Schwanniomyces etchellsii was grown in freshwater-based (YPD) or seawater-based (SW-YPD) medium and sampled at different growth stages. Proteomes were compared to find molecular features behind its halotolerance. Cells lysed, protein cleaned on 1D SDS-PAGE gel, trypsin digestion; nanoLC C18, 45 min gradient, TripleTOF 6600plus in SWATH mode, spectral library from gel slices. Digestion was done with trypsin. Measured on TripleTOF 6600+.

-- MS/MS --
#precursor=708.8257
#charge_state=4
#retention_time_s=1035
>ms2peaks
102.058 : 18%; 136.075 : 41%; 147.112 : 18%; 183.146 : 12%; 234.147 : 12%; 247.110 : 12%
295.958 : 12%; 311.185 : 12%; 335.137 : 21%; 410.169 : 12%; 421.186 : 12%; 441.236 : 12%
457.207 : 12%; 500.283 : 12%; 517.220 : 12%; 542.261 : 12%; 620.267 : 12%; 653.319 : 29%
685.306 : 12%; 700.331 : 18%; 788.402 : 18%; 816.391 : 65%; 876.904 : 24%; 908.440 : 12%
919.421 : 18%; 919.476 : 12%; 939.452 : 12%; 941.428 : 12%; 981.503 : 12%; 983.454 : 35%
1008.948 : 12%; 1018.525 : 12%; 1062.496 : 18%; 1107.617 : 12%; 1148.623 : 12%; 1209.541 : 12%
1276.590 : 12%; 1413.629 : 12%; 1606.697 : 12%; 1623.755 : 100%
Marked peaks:
147.112  y1 +K
234.147  y2 +S
1413.629  y13
1623.755  y15 +PI
876.904  y16 2+ +E
1008.948  y18 2+ +YT
653.319  b6
816.391  b7 +Y
1209.541  b10 +YTE
517.220  y5-NH3
1606.697  y15-NH3
1062.496  b9-H2O
441.236  int. TEPI
136.075  Imm-Y
Match: LHTTAEYYTEPISDDKADTFNADSK [fairly confident, 90%]
Mods: none
Chemical formula: C123H182N30O47
Mass error: -1.3 ppm
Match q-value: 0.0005
Measured neutral mass: 2831.274 Da
Order not shown by the fragments: L1-E6, Y8-T9, P11-I12, S13-D23